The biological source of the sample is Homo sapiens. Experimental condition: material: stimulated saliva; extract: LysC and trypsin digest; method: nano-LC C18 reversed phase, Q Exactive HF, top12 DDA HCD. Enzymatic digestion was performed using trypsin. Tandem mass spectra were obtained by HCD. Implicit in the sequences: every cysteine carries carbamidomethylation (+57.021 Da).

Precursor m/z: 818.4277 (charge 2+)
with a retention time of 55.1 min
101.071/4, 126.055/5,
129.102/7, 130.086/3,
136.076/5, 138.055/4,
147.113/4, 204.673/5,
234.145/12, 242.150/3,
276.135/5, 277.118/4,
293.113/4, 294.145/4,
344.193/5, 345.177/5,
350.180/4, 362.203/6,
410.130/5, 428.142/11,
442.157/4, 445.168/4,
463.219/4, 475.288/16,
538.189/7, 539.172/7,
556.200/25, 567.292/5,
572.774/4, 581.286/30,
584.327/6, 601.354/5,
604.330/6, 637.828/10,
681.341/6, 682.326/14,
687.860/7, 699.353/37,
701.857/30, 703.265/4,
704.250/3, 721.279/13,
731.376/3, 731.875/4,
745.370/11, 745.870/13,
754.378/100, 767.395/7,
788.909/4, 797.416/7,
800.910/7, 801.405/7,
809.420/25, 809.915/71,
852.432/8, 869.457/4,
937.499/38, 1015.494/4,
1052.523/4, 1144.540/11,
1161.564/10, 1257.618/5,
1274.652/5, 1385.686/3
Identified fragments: {"y1 +K": 147.113, "y2 +S": 234.145, "y3 +Q": 362.203, "y4 +L": 475.288, "y5 +E": 604.330, "y6 +Y": 767.395, "y8 +AV": 937.499, "y9 +D": 1052.523, "b5": 584.327, "b6 +D": 699.353, "b8 +AV": 869.457, "b10 +YE": 1161.564, "b10++": 581.286, "b11 +L": 1274.652, "b11++": 637.828, "b12++ +Q": 701.857, "b13++ +S": 745.370, "y1-H2O": 129.102, "y1-NH3": 130.086, "y3-H2O": 344.193, "y3-NH3": 345.177, "y13-H2O++": 731.376, "b6-H2O": 681.341, "b6-NH3": 682.326, "b8-NH3": 852.432, "b9-NH3": 1015.494, "b10-NH3": 1144.540, "b10-NH3++": 572.774, "b11-NH3": 1257.618, "b12-NH3": 1385.686, "p-H2O++": 809.420, "p-NH3++": 809.915, "LQ internal": 242.150, "YE internal": 293.113, "AVYE internal": 463.219, "immonium Q": 101.071, "immonium Y": 136.076, "y13-H2O++ isotope": 731.875, "b13++ isotope": 745.870}
Ranking:
- RRAAEDAVYELQSK, probability 0.99
PTMs: none; Elemental formula: C69H114N22O24; Theoretical neutral mass: 1634.8376 Da; Precursor mass error: +2.0 ppm; Bond coverage: 8 of 13; Protein: Envoplakin (EVPL, Q92817); Protein's organism: Homo sapiens; Measured neutral mass: 1634.841 Da; Residues whose order the peaks leave open: R1-E5, A7-V8